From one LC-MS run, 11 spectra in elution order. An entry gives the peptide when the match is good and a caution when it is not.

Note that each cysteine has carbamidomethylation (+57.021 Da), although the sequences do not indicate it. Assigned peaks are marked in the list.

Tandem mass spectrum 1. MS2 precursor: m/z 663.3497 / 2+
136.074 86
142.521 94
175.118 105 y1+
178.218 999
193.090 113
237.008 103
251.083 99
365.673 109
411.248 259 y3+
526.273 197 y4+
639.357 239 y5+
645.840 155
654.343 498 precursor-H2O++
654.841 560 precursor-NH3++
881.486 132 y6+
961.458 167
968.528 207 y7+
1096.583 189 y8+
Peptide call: QTQSK[GG]IDVHR 99%
Mods: a diglycine remnant of ubiquitin on K5
Calculated monoisotopic mass: 1324.6848 Da
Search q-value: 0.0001

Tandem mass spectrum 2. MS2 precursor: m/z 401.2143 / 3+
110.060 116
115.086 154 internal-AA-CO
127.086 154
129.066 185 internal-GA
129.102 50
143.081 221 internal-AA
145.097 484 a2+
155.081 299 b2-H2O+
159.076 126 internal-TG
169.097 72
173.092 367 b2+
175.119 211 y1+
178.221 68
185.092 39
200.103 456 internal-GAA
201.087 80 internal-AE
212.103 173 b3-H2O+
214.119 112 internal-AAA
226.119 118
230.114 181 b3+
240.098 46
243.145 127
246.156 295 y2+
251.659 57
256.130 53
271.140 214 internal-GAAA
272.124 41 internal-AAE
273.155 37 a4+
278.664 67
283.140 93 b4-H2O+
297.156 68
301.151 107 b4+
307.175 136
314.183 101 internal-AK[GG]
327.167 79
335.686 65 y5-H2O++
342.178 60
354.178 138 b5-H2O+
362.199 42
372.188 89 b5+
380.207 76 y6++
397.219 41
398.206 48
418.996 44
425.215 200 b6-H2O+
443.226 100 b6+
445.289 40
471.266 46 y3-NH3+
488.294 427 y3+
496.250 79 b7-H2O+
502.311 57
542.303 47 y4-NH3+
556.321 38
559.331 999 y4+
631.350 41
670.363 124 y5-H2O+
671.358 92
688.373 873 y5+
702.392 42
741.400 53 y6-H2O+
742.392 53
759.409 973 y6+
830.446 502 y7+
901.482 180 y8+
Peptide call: ATGAAAAEAK[GG]AR 99%
Mods: a diglycine remnant of ubiquitin on K10
Calculated monoisotopic mass: 1200.6211 Da
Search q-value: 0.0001

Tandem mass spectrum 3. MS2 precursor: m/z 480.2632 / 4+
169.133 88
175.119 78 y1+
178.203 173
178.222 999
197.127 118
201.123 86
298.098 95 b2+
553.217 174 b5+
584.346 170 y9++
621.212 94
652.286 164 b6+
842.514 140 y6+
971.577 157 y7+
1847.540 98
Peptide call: HCPSAVVPVELQK[GG]LAR 90%
Mods: a diglycine remnant of ubiquitin on K13
Calculated monoisotopic mass: 1917.0255 Da
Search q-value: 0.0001

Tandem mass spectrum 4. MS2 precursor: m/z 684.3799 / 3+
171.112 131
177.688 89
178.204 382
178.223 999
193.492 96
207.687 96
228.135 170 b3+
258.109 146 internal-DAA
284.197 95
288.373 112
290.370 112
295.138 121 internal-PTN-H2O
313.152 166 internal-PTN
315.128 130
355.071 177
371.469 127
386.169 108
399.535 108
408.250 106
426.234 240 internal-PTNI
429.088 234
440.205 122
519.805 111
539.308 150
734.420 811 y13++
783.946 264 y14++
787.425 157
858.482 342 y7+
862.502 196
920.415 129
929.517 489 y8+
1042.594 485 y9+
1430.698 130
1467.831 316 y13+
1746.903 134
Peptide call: GAVDAAVPTNIIAAK[GG]AAEVR 90%
Mods: a diglycine remnant of ubiquitin on K15
Calculated monoisotopic mass: 2050.1171 Da
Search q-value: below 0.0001

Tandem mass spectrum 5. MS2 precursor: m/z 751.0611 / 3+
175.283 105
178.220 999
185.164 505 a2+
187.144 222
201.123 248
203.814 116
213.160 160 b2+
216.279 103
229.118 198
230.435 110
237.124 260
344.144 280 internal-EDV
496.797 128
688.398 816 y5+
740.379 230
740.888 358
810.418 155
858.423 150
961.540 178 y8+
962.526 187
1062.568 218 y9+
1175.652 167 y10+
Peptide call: VIEDVAFACALTSSVPTTK[GG]K 85%; VIEDVAFACALTSSVPTTKK[GG] 5%
These differ only in where the modification sits.
Mods: a diglycine remnant of ubiquitin on K19
Calculated monoisotopic mass: 2250.1566 Da
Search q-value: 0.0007

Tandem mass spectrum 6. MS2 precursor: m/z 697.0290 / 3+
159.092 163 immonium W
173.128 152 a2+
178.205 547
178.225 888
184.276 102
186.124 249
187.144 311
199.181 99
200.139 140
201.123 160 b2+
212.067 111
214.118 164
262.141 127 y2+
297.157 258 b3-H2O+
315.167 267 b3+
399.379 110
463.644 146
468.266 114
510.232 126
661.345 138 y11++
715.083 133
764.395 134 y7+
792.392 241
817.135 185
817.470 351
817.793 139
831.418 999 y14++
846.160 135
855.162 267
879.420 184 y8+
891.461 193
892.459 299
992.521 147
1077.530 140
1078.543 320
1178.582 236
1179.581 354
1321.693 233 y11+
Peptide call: LSNLPGWSLK[GG]DGNAFLDK 90%
Mods: a diglycine remnant of ubiquitin on K10
Calculated monoisotopic mass: 2088.0640 Da
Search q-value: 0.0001

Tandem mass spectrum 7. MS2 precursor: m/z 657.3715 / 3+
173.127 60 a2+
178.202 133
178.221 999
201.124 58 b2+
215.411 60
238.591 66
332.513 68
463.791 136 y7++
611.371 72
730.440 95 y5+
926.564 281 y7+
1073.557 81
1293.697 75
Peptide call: ISEMIQGLATPVDLK[GG]LK 55%

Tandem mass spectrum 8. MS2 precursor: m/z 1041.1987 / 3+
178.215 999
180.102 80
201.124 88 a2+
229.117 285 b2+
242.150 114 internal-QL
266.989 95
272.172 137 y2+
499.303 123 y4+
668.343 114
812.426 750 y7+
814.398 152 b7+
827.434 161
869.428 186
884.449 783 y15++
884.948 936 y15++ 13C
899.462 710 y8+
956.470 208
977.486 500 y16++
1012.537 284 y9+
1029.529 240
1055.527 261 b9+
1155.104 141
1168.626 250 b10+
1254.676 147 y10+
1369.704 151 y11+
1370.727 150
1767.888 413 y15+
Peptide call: VELSEQQLQLWPSDVDK[GG]LSPTDNLPR 90%
Mods: a diglycine remnant of ubiquitin on K17
Calculated monoisotopic mass: 3120.5728 Da
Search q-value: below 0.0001

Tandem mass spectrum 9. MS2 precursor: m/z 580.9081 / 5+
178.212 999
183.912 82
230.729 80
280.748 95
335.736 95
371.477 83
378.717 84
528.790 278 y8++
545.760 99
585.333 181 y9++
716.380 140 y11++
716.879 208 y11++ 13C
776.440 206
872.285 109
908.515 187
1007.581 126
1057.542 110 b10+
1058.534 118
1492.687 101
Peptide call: VDMDKLLGGQIGLEDFIFAHVK[GG]GQR 60%

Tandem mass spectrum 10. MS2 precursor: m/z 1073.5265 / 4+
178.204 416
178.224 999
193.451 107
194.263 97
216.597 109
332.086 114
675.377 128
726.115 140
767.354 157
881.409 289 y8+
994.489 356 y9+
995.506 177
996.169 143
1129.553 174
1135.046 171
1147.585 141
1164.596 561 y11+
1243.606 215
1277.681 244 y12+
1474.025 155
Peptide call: DASGQPIFNASAK[GG]HWTNFVITENANDAIGILNNSASFNK 60%

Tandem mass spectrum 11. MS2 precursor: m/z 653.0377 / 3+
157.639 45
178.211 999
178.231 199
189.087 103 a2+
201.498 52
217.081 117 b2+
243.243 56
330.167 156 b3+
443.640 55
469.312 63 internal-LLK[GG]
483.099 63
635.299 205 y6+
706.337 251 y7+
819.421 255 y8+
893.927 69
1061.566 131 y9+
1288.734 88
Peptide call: TDLLQVLLK[GG]LAGSDTQK 90%
Mods: a diglycine remnant of ubiquitin on K9
Calculated monoisotopic mass: 1956.0892 Da
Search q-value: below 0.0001

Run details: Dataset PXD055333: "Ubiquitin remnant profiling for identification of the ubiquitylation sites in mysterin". The sample derives from Homo sapiens. The sample: strain: HEK293T; material: cells; genotype: mysterin RING finger mutant (H4014N) overexpression; extract: K-ε-GG ubiquitin remnant peptide enrichment. Enzyme used for proteolysis: trypsin. Spectra were acquired by HCD fragmentation; the instrument was Orbitrap Fusion Lumos.